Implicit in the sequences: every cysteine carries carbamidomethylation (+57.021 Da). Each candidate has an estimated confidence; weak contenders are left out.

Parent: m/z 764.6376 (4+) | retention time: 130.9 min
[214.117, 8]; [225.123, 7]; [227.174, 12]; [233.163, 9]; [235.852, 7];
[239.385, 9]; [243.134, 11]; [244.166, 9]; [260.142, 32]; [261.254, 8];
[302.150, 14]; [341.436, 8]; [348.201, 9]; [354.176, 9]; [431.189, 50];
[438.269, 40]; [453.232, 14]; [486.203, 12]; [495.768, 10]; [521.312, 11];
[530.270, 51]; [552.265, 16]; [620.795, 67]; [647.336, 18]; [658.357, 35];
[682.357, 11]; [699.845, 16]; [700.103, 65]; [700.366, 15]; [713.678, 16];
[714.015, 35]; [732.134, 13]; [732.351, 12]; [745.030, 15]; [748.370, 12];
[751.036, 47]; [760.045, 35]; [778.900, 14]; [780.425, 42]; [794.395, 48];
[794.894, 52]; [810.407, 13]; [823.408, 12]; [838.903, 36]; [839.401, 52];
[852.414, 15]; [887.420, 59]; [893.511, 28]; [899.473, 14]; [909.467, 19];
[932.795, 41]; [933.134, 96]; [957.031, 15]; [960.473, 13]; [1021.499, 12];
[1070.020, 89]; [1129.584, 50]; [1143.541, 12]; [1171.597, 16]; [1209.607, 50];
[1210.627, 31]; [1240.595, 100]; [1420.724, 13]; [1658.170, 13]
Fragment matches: 260.142 is b2, 302.150 is internal-PGF, 348.201 is internal-PLH, 354.176 is internal-PAAN, 431.189 is internal-PGFE, 552.265 is internal-PPELD, 620.795 is y11 2+, 658.357 is internal-PGFEVK, 713.678 is y19 3+, 714.015 is y19 3+ isotope, 794.395 is y14 2+, 794.894 is y14 2+ isotope, 887.420 is y7, 899.473 is b8-H2O, 932.795 is y25 3+, 933.134 is y25 3+ isotope, 1021.499 is y18 2+, 1070.020 is y19 2+, 1143.541 is y10, 1240.595 is y11
First choice: MKPGFEVKPPELDPLHPAANPMEHFAR
Match confidence: strong, 90%
Not ruled out: none close
Modifications: none | Molecular formula: C139H211N37O37S2 | Theoretical neutral mass: 3054.5208 Da | Explained intensity: 47% | Bonds covered: 7 of 26 | Protein's organism: Homo sapiens | Stretches of unproven order: M1-K2, P3-K8, P10-D13, P14-H16, A18-N20, P21-R27

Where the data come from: This one is from Homo sapiens. The sample: strain: K562; treatment: none (nuclear proteome); extract: nuclear extract, FASP digest; method: label-free, SAX fractionation; fraction: SAX pH 5. Digest: trypsin. Fragmented using HCD.